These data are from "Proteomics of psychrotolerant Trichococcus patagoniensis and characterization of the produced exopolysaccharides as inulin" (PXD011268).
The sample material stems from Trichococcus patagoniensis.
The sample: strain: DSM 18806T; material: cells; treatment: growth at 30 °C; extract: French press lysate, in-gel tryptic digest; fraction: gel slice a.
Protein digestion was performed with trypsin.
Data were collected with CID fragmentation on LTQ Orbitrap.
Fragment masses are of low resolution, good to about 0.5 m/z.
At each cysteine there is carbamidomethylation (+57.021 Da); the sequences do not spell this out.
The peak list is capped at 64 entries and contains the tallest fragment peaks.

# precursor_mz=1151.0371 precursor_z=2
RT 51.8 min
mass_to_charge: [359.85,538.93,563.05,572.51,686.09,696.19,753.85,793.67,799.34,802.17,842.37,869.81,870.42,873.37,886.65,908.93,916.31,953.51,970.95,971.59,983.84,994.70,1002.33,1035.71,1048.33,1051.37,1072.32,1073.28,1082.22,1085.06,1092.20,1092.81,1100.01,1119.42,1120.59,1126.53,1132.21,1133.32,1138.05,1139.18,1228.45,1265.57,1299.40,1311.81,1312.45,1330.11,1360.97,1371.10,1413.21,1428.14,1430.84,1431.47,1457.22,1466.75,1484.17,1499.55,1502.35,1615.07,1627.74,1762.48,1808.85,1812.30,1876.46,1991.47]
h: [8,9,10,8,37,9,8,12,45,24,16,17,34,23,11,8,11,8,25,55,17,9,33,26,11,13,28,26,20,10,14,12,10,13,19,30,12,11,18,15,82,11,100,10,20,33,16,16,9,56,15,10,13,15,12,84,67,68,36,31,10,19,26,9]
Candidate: MVEEGQQAEAAWTALFNDYK
Confidence: 0.99
Next best: nothing close
Modified residues: none
Formula: C102H149N25O34S
Mass error: +7.7 ppm
Explained intensity: 51%
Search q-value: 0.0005
Protein: Transketolase (C8U37_12017, A0A2T5ID67)
Location: 299-318
Protein's organism: Trichococcus patagoniensis
Precursor neutral mass: 2300.060 Da
Residues whose order the peaks leave open: M1-V2, E4-Q6, A11-T13, Y19-K20
Peak annotations: y4 = 538.93, y5 +F = 686.09, y6 +L = 799.34, y7 +A = 870.42, y10 +AWT = 1228.45, y11 +A = 1299.40, y13 +AE = 1499.55, y14 +Q = 1627.74, y18^2 = 1035.71, b3 +MVE = 359.85, b7 = 802.17, b8 +A = 873.37, b9 +E = 1002.33, b13 = 1431.47, b14 +A = 1502.35, b16 +LF = 1762.48, b17 +N = 1876.46, b18 +D = 1991.47, b12-H2O = 1312.45, y17^2 or y8 = 971.59